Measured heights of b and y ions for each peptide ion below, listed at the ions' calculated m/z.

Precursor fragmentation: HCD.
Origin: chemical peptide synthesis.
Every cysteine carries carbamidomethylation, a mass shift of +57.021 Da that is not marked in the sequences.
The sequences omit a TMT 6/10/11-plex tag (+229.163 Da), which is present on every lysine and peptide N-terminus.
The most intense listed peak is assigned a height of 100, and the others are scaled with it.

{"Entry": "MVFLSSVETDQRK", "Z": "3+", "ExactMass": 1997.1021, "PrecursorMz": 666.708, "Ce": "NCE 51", "MZ": [266.692, 330.721, 361.211, 376.276, 460.279, 532.377, 607.348, 660.435, 720.432, 807.464, 894.496, 1005.553, 1191.653, 1278.685], "rel_int": [2, 19, 100, 55, 90, 3, 76, 21, 22, 12, 4, 3, 1, 2], "label": ["y2++", "y3++", "b1+", "y1+", "b2+", "y2+", "b3+", "y3+", "b4+", "b5+", "b6+", "y6+", "y8+", "y9+"]}

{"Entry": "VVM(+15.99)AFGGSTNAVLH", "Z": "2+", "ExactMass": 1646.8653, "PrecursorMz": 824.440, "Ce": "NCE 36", "MZ": [156.077, 269.161, 329.239, 368.229, 428.307, 439.266, 575.342, 646.380, 793.448, 850.469, 855.432, 907.491, 994.523, 1095.571, 1209.614, 1280.651, 1379.719], "rel_int": [100, 37, 52, 4, 16, 2, 8, 14, 13, 5, 1, 10, 5, 3, 4, 5, 2], "label": ["y1+", "y2+", "b1+", "y3+", "b2+", "y4+", "b3+", "b4+", "b5+", "b6+", "y9+", "b7+", "b8+", "b9+", "b10+", "b11+", "b12+"]}

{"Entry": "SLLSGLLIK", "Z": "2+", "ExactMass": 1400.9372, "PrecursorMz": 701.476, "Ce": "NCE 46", "MZ": [317.202, 376.276, 430.286, 489.360, 543.378, 602.444, 630.402, 687.424, 800.508, 859.581, 913.592, 972.665], "rel_int": [100, 100, 81, 44, 31, 21, 27, 60, 41, 14, 18, 7], "label": ["b1+", "y1+", "b2+", "y2+", "y8++", "y3+", "b4+", "b5+", "b6+", "y6+", "b7+", "y7+"]}